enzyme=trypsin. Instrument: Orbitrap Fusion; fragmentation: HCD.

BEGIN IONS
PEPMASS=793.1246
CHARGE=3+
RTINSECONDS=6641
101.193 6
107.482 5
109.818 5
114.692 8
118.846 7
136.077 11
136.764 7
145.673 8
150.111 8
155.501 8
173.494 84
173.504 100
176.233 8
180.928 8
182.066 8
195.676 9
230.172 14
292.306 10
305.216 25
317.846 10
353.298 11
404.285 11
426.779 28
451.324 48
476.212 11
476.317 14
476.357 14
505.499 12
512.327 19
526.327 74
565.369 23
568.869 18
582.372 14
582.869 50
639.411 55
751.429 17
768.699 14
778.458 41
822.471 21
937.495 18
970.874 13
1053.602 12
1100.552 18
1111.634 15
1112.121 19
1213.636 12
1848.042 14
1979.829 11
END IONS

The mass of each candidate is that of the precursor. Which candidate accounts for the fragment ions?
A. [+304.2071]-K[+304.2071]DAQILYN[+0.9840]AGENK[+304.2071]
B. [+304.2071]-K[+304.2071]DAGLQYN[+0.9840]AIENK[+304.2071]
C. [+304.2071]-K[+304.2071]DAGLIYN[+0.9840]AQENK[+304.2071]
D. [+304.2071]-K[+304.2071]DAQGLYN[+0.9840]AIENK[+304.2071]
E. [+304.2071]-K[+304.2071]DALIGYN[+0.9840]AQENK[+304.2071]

A, sequence [+304.2071]-K[+304.2071]DAQILYN[+0.9840]AGENK[+304.2071]. Matches among the b and y ions: 12 for A, 3 for B, 5 for C, 4 for D and 5 for E.

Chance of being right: 0.99
Ions assigned: {"451.324": "y1+", "565.369": "y2+", "751.429": "y4+", "822.471": "y5+", "937.495": "y6+", "1100.552": "y7+", "1213.636": "y8+", "426.779": "b2++", "526.327": "b4++", "582.869": "b5++", "639.411": "b6++", "778.458": "b8++", "136.077": "imm Y", "305.216": "whole tag"}